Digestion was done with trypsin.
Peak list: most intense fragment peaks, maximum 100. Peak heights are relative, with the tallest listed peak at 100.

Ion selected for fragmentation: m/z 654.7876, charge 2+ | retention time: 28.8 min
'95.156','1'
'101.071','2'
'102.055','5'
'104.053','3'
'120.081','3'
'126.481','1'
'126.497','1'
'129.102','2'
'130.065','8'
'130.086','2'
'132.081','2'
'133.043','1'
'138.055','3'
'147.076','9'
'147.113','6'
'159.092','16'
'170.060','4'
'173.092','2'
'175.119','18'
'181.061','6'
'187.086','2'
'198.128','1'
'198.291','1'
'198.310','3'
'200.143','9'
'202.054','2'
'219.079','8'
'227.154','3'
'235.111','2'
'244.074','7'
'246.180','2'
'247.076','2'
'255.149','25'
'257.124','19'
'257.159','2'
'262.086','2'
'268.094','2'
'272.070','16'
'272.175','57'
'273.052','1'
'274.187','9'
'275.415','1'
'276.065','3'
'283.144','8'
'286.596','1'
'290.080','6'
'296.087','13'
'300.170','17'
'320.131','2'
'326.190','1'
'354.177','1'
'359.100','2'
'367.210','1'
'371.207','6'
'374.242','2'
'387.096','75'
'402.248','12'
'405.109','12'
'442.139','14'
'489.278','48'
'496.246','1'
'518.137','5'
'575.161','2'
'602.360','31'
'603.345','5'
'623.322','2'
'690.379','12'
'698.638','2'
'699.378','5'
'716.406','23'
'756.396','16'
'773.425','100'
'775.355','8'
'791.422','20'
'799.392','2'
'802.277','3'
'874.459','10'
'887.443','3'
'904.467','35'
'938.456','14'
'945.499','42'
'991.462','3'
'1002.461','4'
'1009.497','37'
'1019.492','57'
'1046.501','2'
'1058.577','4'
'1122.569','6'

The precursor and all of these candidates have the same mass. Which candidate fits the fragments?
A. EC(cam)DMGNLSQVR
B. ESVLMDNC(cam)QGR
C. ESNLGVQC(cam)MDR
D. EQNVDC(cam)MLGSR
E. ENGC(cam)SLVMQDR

A

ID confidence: very high
Matched peaks: 175.119 = y1; 274.187 = y2; 402.248 = y3; 489.278 = y4; 602.360 = y5; 716.406 = y6; 773.425 = y7; 904.467 = y8; 1019.492 = y9; 290.080 = b2; 405.109 = b3; 257.159 = y2-NH3; 699.378 = y6-NH3; 756.396 = y7-NH3; 887.443 = y8-NH3; 1002.461 = y9-NH3; 272.070 = b2-H2O; 387.096 = b3-H2O; 518.137 = b4-H2O; 575.161 = b5-H2O; 802.277 = b7-H2O; 102.055 = a1; 262.086 = a2; 219.079 = int(DM-CO); 247.076 = int(DM); 276.065 = int(C(cam)D); 101.071 = immonium Q; 104.053 = immonium M; 133.043 = immonium C(cam)
Apparently also in the isolation window: WLAM(ox)TSTQQVK, 2+, precursor 654.83. Ions: 147.113 = y1; 246.180 = y2; 300.170 = b2; 371.207 = b3; 374.242 = y3; 603.345 = y5; 690.379 = y6; 791.422 = y7; 938.456 = y8; 1009.497 = y9